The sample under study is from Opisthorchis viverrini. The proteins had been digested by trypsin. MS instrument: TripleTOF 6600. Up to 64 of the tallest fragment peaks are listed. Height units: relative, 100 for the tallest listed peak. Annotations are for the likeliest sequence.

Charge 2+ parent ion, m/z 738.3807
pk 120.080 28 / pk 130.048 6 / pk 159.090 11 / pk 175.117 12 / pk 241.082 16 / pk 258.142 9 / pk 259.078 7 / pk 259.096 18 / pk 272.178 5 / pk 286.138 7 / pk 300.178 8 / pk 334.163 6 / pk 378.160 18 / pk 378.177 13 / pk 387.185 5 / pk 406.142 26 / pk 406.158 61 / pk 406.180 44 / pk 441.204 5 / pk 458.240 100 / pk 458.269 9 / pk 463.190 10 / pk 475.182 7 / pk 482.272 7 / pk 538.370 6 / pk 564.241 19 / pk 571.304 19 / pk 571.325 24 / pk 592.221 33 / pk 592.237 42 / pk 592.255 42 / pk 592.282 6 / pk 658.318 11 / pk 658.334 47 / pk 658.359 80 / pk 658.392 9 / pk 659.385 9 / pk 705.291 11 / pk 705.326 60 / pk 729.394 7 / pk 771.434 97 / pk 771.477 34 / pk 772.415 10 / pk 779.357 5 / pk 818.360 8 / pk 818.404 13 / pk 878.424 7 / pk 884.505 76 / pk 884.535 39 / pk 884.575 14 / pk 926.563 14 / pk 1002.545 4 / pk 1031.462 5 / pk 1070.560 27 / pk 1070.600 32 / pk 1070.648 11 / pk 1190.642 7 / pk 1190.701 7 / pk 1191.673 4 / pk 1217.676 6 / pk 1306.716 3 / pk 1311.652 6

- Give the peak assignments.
  y4 = 458.240 | y7 = 771.434 | y6 = 658.359 | y8 = 884.505 | b3 = 406.158 | b5 = 705.326 | b4 = 592.237 | y9 = 1070.600 | imm(F) = 120.080 | y5 = 571.325 | a4 = 564.241 | b2 = 259.096 | a3 = 378.160 | b2-H2O = 241.082 | b6 = 818.404 | y1 = 175.117 | imm(W) = 159.090 | b1 = 130.048 | y10 = 1217.676 | y4-NH3 = 441.204

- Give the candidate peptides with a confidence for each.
  1. [+42.0106]-SEFWIISLPGER, confident